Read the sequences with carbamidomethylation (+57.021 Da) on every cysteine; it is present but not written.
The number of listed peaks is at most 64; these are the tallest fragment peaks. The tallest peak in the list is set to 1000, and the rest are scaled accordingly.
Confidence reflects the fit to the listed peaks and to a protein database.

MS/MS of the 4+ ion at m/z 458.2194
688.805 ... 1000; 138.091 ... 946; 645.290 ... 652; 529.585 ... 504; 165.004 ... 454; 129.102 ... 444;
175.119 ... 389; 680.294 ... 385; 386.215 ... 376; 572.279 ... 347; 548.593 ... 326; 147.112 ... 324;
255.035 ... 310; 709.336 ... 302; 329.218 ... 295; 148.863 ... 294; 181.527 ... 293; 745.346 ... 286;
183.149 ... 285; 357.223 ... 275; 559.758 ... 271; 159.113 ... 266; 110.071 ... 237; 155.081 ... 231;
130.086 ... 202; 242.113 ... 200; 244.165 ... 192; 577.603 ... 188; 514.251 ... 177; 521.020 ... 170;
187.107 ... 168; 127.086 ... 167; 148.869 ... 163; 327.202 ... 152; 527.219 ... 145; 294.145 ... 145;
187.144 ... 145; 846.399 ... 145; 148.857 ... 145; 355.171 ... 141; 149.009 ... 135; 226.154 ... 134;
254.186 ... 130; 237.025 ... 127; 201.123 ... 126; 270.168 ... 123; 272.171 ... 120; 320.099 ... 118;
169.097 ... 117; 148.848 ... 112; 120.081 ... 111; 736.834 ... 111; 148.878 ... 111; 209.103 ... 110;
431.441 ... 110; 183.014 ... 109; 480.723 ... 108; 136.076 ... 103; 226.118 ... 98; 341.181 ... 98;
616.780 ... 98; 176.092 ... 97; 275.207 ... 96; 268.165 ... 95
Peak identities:
175.12 y1
272.17 y2
386.22 y3
572.28 y5
709.34 y6
355.17 y6(2+)
846.40 y7
480.72 y8(2+)
559.76 y10(2+)
616.78 y11(2+)
645.29 y12(2+)
688.81 y13(2+)
745.35 y14(2+)
529.59 y15(3+)
548.59 y16(3+)
577.60 y17(3+)
187.11 b2
341.18 b4
680.29 y13-NH3(2+)
736.83 y14-NH3(2+)
169.10 b2-H2O
226.12 b3-H2O
159.11 a2
127.09 internal GP-CO
155.08 internal GP
201.12 internal LS
209.10 internal HA
242.11 internal SGP
268.17 internal GPL
110.07 H immonium
Assignment: VSGPLSGNSANHHADNPR
Reliability: almost certain
Monoisotopic mass: 1828.8565 Da
Error: -4.4 ppm
Explained intensity: 52%
Cleavages seen: 15 of 17
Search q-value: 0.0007
From protein: Nipped-B-like protein (NIPBL, Q6KC79)
Position in protein: 223-240
Protein's organism: Homo sapiens
Order taken from the database: S9-A10, A14-D15

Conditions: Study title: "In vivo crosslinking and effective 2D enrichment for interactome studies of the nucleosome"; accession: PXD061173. Sampled organism(s): Homo sapiens. Sample conditions: strain: K562; material: whole cells; treatment: in vivo crosslinking with DSBSO; dose: 2 mM DSBSO; extract: DBCO bead affinity enrichment of crosslinked peptides, size exclusion fractionation; fraction: SEC fraction 9. Protein digestion was performed with trypsin. MS2 spectra: HCD, acquired on Orbitrap Eclipse.